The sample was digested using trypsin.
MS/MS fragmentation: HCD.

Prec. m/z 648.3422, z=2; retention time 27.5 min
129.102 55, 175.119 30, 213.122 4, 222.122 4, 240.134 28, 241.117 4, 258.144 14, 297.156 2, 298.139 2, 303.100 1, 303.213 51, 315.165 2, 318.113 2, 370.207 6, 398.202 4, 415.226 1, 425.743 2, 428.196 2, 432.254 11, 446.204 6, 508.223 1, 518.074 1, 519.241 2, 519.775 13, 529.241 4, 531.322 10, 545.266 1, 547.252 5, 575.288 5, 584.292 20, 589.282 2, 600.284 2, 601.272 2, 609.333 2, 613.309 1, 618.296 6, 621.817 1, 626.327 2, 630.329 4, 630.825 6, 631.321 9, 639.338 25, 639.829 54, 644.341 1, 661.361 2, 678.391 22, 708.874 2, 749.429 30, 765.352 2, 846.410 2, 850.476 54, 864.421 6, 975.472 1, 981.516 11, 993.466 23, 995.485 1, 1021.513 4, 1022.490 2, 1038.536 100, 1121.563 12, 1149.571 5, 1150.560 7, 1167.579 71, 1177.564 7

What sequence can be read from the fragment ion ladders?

A precursor at m/z 648.3422 with charge 2+ means a neutral mass of 1294.670 Da.

From the C-terminus, the y series, with water plus one proton (19.018) as its origin:
y1 175.119: +156.101 = R
y2 303.213: +128.094 = K
y3 432.254: +129.041 = E
y4 531.322: +99.068 = V
y5 678.391: +147.069 = F
y6 749.429: +71.038 = A
y7 850.476: +101.047 = T
y8 981.516: +131.040 = M
y9 1038.536: +57.020 = G
y10 1167.579: +129.043 = E
MH+ exceeds the last y ion by 128.10, corresponding to K

The b-ion series, read from the N-terminus, with a start of 1.007 (one proton):
b2 258.144: +257.137 = perhaps E + K, or R + T (order unknown)
b3 315.165: +57.021 = G
b4 446.204: +131.039 = M
b5 547.252: +101.048 = T
b6 618.296: +71.044 = A
b7 765.352: +147.056 = F
b8 864.421: +99.069 = V
b9 993.466: +129.045 = E
b10 1121.563: +128.097 = K
What is left from the last b ion to MH+ less water: 156.10 = R

So the match is KEGMTAFVEKR, and its mass works out to 1294.670 Da.

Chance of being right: 0.99
Fragment matches:
175.119 → y1
240.134 → b2-H2O
241.117 → b2-NH3
258.144 → b2
297.156 → b3-H2O
298.139 → b3-NH3
303.213 → y2
315.165 → b3
318.113 → internal EGM
415.226 → y3-NH3
425.743 → y7(2+)
428.196 → b4-H2O
432.254 → y3
446.204 → b4
519.775 → y9(2+)
529.241 → b5-H2O
531.322 → y4
547.252 → b5
575.288 → y10-H2O(2+)
584.292 → y10(2+)
600.284 → b6-H2O
618.296 → b6
639.338 → prec-H2O(2+)
639.829 → prec-NH3(2+)
661.361 → y5-NH3
678.391 → y5
749.429 → y6
765.352 → b7
846.410 → b8-H2O
850.476 → y7
864.421 → b8
981.516 → y8
993.466 → b9
1021.513 → y9-NH3
1038.536 → y9
1121.563 → b10
1149.571 → y10-H2O
1150.560 → y10-NH3
1167.579 → y10